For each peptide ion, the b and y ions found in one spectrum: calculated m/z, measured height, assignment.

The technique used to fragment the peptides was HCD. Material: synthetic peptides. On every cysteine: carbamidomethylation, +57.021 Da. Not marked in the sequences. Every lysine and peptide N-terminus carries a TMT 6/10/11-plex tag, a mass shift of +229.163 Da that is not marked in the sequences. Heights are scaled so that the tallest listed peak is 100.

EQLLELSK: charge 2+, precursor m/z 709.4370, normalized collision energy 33
359.21 100 b1
376.28 54 y1
463.31 95 y2
487.27 95 b2
576.39 88 y3
600.36 98 b3
705.43 92 y4
713.44 78 b4
818.52 80 y5
842.48 94 b5
931.60 31 y6
955.57 42 b6
1059.66 28 y7

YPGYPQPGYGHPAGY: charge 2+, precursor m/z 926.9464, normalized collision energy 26
239.10 3 y2
310.14 4 y3
393.23 77 b1
407.19 87 y4
490.29 2 b2
544.25 10 y5
547.31 5 b3
601.27 14 y6
710.37 73 b4
723.85 100 b11++
730.83 7 y14++
764.34 4 y7
772.38 9 b12++
807.42 3 b5
807.90 38 b13++
821.36 3 y8
836.41 25 b14++
918.41 50 y9
935.48 56 b6
1089.56 5 b8
1143.52 14 y11
1252.62 10 b9
1309.64 13 b10
1363.61 1 y13
1446.70 15 b11
1460.66 14 y14

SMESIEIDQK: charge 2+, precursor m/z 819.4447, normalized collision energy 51
317.20 100 b1
376.28 19 y1
448.24 42 b2
504.33 10 y2
577.29 74 b3
619.36 2 y3
664.32 48 b4
777.40 4 b5
906.44 3 b6

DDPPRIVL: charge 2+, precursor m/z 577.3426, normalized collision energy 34
231.17 2 y2
345.20 9 b1
405.72 4 b5++
460.22 100 b2
462.26 2 b6++
500.36 2 y4
511.80 3 b7++
557.28 3 b3
597.41 1 y5
694.46 75 y6
809.49 1 y7

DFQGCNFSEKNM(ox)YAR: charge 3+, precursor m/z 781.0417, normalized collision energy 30
175.12 94 y1
246.16 16 y2
345.20 100 b1
409.22 25 y3
492.27 43 b2
514.28 19 y6++
578.80 3 y7++
620.32 52 b3
622.32 6 y8++
670.30 6 y5
677.35 33 b4
695.85 10 y9++
752.87 5 y10++
836.41 40 b10++
837.38 25 b5
861.40 13 y12++
893.44 60 b11++
925.43 5 y13++
951.42 35 b6
966.95 73 b12++
998.96 17 y14++
1048.48 8 b13++
1084.00 17 b14++
1098.49 6 b7
1185.52 5 b8
1314.56 11 b9

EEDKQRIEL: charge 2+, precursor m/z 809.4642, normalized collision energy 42
359.21 38 b1
488.26 30 b2
508.33 44 y6++
530.33 15 y4
544.80 15 b5++
565.84 11 y7++
603.28 100 b3
622.85 35 b6++
658.39 12 y5
743.92 26 b8++
1015.65 74 y6
1088.60 14 b5
1130.67 21 y7
1259.72 12 y8

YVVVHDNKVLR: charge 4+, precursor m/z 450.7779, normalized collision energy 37
175.12 52 y1
288.20 19 y2
370.89 17 y7+++
393.23 50 b1
429.79 38 y5++
471.77 6 b6++
471.95 5 b8+++
487.30 54 y6++
492.30 100 b2
528.79 4 b7++
555.83 51 y7++
591.37 73 b3
605.37 18 y8++
654.90 5 y9++
690.44 26 b4
704.44 7 y10++

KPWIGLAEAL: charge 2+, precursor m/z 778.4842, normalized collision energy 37
132.10 10 y1
203.14 12 y2
332.18 1 y3
520.84 98 b5++
577.38 97 b6++
587.43 54 b1
612.90 94 b7++
677.42 100 b8++
684.48 1 b2
712.94 25 b9++
870.56 8 b3
969.54 3 y9
983.64 6 b4
1040.67 8 b5
1153.75 5 b6
1224.79 3 b7
1353.83 2 b8

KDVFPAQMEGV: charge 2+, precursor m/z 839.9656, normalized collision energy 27
118.09 2 y1
304.15 3 y3
435.19 7 y4
523.33 7 b5++
558.84 13 b6++
563.25 3 y5
587.43 3 b1
622.87 83 b7++
688.39 53 b8++
702.46 15 b2
731.34 22 y7
752.92 100 b9++
781.43 47 b10++
801.52 11 b3
878.41 5 y8
948.59 40 b4
977.48 2 y9
1116.68 10 b6
1244.74 10 b7
1375.78 4 b8

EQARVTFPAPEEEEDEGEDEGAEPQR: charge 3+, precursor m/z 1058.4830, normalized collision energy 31
175.12 12 y1
303.18 1 y2
357.71 6 b4++
359.21 8 b1
400.23 61 y3
407.24 3 b5++
457.77 6 b6++
487.27 3 b2
529.27 9 y4
531.30 17 b7++
558.31 3 b3
579.83 14 b8++
600.31 4 y5
615.35 48 b9++
657.33 30 y6
663.87 5 b10++
714.41 6 b4
728.39 32 b11++
786.37 52 y7
792.91 33 b12++
813.48 2 b5
857.44 32 b13++
901.40 20 y8
914.53 5 b6
921.96 32 b14++
972.88 29 y17++
979.47 100 b15++
1008.40 1 y18++
1030.44 9 y9
1043.99 28 b16++
1056.93 13 y19++
1061.59 17 b7
1072.50 8 b17++
1087.47 37 y10
1130.46 4 y20++
1137.02 20 b18++
1194.54 64 b19++
1216.51 44 y11
1229.68 30 b9
1259.06 22 b20++
1287.57 7 b21++
1323.09 11 b22++
1331.53 20 y12
1344.09 4 y24++
1387.61 43 b23++
1408.12 5 y25++
1455.78 2 b11
1460.58 12 y13
1500.17 7 b25++
1584.82 2 b12
1589.62 8 y14
1718.66 6 y15
1847.70 1 y16
1944.76 6 y17

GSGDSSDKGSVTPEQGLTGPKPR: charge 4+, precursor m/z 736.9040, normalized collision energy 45
175.12 22 y1
272.17 24 y2
287.19 19 b1
363.74 9 y4++
374.22 9 b2
392.26 10 y5++
431.25 12 b3
442.78 11 y6++
499.32 4 y7++
527.83 4 y8++
546.27 100 b4
591.86 13 y9++
596.81 14 b8++
625.32 22 b9++
633.30 21 b5
656.38 8 y10++
668.84 54 b10++
718.38 27 b11++
720.34 16 b6
726.48 19 y4
768.90 31 b12++
783.50 39 y5
800.45 5 y19+++
835.36 97 b7
881.95 9 b14++
884.55 43 y6
974.49 6 b16++
997.64 10 y7
1054.66 36 y8
1182.72 21 y9
1311.76 18 y10
1336.67 8 b10
1408.81 52 y11
1509.86 7 y12